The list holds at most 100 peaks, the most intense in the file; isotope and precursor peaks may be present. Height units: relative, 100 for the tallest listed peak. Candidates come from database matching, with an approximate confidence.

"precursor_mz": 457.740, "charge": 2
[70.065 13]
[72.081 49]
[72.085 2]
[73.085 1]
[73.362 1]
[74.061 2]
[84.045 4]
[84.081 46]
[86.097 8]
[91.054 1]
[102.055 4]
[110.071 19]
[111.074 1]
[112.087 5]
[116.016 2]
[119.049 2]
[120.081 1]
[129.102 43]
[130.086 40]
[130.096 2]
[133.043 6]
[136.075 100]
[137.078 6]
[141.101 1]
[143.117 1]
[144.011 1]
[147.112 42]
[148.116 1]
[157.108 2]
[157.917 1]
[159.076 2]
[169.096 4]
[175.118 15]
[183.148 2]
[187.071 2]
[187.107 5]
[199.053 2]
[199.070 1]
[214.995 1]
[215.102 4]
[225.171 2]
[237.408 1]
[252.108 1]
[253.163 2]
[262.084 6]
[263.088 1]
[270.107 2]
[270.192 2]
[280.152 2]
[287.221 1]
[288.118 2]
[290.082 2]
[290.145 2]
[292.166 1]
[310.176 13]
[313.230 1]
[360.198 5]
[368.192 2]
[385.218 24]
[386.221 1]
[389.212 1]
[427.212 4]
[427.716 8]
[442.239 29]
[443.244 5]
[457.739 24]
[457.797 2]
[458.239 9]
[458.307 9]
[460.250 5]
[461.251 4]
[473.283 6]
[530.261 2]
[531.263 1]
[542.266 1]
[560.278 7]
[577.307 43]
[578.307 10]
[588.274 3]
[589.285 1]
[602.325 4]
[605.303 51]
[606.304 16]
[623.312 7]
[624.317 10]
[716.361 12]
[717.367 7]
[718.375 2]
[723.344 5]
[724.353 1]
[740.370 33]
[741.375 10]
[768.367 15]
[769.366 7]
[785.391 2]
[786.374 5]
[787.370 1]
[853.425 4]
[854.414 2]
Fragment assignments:
147.112 y1 +K
310.176 y2 +Y
530.261 y4 +GY
270.192 b2 +RL
385.218 b3 +D
442.239 b4 +G
605.303 b5 +Y
768.367 b6 +Y
129.102 y1-H2O
130.086 y1-NH3
292.166 y2-H2O
253.163 b2-NH3
368.192 b3-NH3
588.274 b5-NH3
577.307 a5
740.370 a6
457.739 precursor++
84.081 imm(K-NH3)
86.097 imm(L/I)
112.087 imm(R-NH3)
136.075 imm(Y)
137.078 imm(Y) iso1
148.116 y1 iso1
386.221 b3 iso1
443.244 b4 iso1
458.239 precursor++ iso1
578.307 a5 iso1
606.304 b5 iso1
741.375 a6 iso1
769.366 b6 iso1
Top hit: RLDGYYK
Estimated probability: 99%
Also possible: none close
Explained intensity: 66%; Bonds covered: 5 of 6; Neutral mass: 913.465 Da; Residues the ladder does not order: R1-L2

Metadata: Sampled organism(s): Mytilus edulis. Recorded for this sample: material: digestive gland mitochondria; extract: phosphoprotein enrichment; treatment: hypoxia-reoxygenation (10 min anoxia, 15 min reoxygenation). Peptides were produced with trypsin as the protease. What were the spectra measured on? Q Exactive.